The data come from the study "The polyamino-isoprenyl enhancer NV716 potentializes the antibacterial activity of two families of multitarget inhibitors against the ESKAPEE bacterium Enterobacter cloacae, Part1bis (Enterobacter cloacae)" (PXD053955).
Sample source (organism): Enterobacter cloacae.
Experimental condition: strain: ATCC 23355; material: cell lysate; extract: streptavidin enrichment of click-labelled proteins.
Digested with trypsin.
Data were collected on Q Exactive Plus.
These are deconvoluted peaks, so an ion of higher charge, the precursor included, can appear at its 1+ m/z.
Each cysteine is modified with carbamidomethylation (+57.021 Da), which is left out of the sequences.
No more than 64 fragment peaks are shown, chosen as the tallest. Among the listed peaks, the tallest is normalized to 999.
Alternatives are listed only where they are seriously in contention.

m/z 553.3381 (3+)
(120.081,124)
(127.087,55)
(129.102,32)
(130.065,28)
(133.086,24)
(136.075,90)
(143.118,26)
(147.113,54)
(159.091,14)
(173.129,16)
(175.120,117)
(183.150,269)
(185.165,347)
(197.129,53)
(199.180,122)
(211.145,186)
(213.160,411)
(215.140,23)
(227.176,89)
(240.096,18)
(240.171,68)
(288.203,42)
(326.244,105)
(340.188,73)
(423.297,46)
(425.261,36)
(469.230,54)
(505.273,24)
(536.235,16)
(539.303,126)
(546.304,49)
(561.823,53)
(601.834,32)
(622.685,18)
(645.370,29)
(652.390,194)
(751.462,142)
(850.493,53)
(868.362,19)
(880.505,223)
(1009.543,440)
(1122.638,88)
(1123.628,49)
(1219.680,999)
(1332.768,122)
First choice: VLLLPLEEVINHIR
Confidence: confident, 99%
Competing matches: -
Formula: C77H132N20O20; Calculated mass: 1656.9927 Da; Explained intensity: 83%; Precursor neutral mass: 1656.992 Da; Order taken from the database: V1-L2
Marked peaks:
y1	175.12
internal LP-CO	183.15
a2	185.17
internal LL-CO	199.18
internal LP	211.15
b2	213.16
internal LL	227.18
y2	288.20
b3	326.24
internal PLE	340.19
y3	425.26
internal PLEE	469.23
y8²⁺	505.27
y4	539.30
y9²⁺	561.82
y10-NH3²⁺	601.83
y5	652.39
y6	751.46
y7	880.51
y8	1009.54
y9	1122.64
y10	1219.68
y11	1332.77